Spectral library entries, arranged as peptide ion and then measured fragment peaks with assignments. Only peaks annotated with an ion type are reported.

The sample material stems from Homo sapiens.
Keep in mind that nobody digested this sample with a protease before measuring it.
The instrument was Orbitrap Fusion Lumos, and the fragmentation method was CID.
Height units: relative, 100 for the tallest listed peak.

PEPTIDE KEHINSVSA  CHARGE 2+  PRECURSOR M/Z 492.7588
177.087; 30 = y2
301.151; 4 = int. NSV
395.204; 6 = b3
395.714; 17 = b7-18^2+
404.719; 39 = b7^2+
439.229; 18 = b8-18^2+
439.725; 17 = b8-17^2+
448.234; 100 = b8^2+
477.230; 5 = y5
508.287; 24 = b4
590.315; 5 = y6
622.329; 15 = b5
709.367; 8 = b6
727.376; 5 = y7
790.419; 4 = b7-18
791.410; 6 = b7-17
808.431; 96 = b7
How sure: secure, 99%

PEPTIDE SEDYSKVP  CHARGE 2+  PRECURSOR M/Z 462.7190
189.087; 1 = a2
215.139; 5 = y2
217.082; 7 = b2
332.109; 3 = b3
405.188; 3 = b7^2+
430.266; 3 = y4
495.173; 3 = b4
593.329; 3 = y5
708.357; 16 = y6
710.299; 11 = b6
791.357; 4 = b7-18
809.367; 100 = b7
How sure: secure, 99%

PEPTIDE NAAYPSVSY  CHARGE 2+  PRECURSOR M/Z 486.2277
182.081; 26 = y1
257.124; 9 = b3
269.113; 88 = y2
420.187; 68 = b4
552.265; 100 = y5
703.340; 86 = b7
790.374; 57 = b8
How sure: secure, 99%